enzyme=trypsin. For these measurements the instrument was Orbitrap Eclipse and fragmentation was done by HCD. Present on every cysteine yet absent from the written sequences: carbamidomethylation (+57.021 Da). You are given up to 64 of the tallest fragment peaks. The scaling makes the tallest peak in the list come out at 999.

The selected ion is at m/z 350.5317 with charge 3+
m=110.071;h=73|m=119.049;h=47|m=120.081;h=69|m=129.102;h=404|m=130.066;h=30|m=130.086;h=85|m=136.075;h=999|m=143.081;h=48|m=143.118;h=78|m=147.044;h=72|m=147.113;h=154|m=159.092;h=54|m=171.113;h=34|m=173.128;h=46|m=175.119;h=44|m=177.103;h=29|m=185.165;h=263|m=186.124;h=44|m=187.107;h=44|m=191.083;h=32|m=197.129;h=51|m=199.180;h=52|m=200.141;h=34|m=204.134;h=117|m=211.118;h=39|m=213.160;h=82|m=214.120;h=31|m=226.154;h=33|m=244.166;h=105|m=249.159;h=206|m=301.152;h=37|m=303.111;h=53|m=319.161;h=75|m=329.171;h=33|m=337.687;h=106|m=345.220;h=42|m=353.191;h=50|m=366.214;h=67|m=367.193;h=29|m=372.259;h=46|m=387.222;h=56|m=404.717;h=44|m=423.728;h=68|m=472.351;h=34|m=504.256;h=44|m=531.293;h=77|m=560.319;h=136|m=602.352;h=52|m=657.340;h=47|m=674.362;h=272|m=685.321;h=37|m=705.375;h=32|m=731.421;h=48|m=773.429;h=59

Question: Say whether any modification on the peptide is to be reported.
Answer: None.

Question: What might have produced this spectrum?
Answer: YLVNGMKPK
Match confidence: 99%

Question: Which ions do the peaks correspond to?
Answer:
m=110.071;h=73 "unknown"|m=119.049;h=47 "unknown"|m=120.081;h=69 "unknown"|m=129.102;h=404 "y1-H2O"|m=130.066;h=30 "unknown"|m=130.086;h=85 "y1-NH3"|m=136.075;h=999 "immonium Y"|m=143.081;h=48 "unknown"|m=143.118;h=78 "unknown"|m=147.044;h=72 "unknown"|m=147.113;h=154 "y1"|m=159.092;h=54 "unknown"|m=171.113;h=34 "unknown"|m=173.128;h=46 "unknown"|m=175.119;h=44 "unknown"|m=177.103;h=29 "unknown"|m=185.165;h=263 "LV-CO internal"|m=186.124;h=44 "unknown"|m=187.107;h=44 "unknown"|m=191.083;h=32 "unknown"|m=197.129;h=51 "unknown"|m=199.180;h=52 "unknown"|m=200.141;h=34 "unknown"|m=204.134;h=117 "unknown"|m=211.118;h=39 "unknown"|m=213.160;h=82 "LV internal"|m=214.120;h=31 "unknown"|m=226.154;h=33 "y2-H2O"|m=244.166;h=105 "y2"|m=249.159;h=206 "a2"|m=301.152;h=37 "unknown"|m=303.111;h=53 "NGM internal"|m=319.161;h=75 "unknown"|m=329.171;h=33 "y6-NH3++"|m=337.687;h=106 "y6++"|m=345.220;h=42 "unknown"|m=353.191;h=50 "unknown"|m=366.214;h=67 "unknown"|m=367.193;h=29 "unknown"|m=372.259;h=46 "y3"|m=387.222;h=56 "y7++"|m=404.717;h=44 "unknown"|m=423.728;h=68 "unknown"|m=472.351;h=34 "unknown"|m=504.256;h=44 "unknown"|m=531.293;h=77 "unknown"|m=560.319;h=136 "y5"|m=602.352;h=52 "unknown"|m=657.340;h=47 "y6-NH3"|m=674.362;h=272 "y6"|m=685.321;h=37 "unknown"|m=705.375;h=32 "unknown"|m=731.421;h=48 "unknown"|m=773.429;h=59 "y7"

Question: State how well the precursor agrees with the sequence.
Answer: Since the calculated m/z is 350.5319, the error works out to -0.6 ppm.

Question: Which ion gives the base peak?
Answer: m/z 136.075 is assigned as immonium Y, that is, the immonium ion of tyrosine.

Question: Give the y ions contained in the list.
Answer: y1, y2, y3, y5, y6 and y7.